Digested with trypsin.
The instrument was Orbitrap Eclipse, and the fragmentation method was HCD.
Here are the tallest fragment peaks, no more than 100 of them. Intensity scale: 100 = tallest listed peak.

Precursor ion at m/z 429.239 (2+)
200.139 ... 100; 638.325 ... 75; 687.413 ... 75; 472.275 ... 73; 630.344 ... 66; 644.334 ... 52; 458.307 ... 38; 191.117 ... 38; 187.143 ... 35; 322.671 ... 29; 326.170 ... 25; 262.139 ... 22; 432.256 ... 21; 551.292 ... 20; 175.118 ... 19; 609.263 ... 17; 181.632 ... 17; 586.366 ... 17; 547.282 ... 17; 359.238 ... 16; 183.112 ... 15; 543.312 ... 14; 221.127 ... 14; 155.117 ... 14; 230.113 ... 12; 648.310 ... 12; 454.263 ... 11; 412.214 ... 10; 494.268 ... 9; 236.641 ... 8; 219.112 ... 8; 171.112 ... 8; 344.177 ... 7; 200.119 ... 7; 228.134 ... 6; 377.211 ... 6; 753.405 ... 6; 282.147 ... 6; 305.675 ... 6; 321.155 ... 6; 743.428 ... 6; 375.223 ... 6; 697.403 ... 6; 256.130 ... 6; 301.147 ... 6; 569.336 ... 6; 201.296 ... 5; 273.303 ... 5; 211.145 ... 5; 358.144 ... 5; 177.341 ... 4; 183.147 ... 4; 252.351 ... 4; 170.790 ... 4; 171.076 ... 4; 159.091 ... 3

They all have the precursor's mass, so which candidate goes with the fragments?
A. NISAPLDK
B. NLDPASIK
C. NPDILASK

(A)
Matched ions (b and y): 8 for A, 3 for B and 1 for C.

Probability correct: 0.99
Peak identities: 200.139 (a2), 228.134 (b2), 236.641 (y4++), 256.130 (int SAP), 262.139 (y2), 326.170 (int PLD), 375.223 (y3), 454.263 (y4-H2O), 472.275 (y4), 543.312 (y5), 630.344 (y6), 743.428 (y7)
Probable second peptide in the scan: AVTQVAIR (2+, m/z 429.26): 171.112 (b2), 175.118 (y1), 359.238 (y3), 458.307 (y4), 586.366 (y5), 687.413 (y6)